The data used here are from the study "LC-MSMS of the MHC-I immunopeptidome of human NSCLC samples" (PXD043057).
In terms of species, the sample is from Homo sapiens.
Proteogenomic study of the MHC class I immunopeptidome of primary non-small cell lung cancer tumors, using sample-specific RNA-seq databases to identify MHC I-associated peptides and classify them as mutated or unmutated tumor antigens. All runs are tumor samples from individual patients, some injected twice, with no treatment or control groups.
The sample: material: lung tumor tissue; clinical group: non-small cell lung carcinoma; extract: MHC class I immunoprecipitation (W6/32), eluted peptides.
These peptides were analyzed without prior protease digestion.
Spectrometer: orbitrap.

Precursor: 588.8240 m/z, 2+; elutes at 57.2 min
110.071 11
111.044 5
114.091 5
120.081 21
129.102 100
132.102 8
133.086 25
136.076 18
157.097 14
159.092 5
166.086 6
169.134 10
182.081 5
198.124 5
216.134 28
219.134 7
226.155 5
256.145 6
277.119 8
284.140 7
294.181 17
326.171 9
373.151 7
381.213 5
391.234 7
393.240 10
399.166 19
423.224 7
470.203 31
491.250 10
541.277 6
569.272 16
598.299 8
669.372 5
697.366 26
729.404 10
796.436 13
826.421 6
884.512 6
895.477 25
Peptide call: KPWDAVVSKF [0.99]
Chemical formula: C57H85N13O14
Precursor mass error: -0.4 ppm
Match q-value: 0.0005
Protein match: Sodium-dependent phosphate transport protein 2B (SLC34A2, O95436)
Order taken from the database: K1-P2, W3-A5
Ion assignments: y1 166.086 | y2 294.181 | y3 381.213 | b2 226.155 | b5 598.299 | b6 697.366 | b7 796.436 | a6 669.372 | imm(F) 120.081 | imm(W) 159.092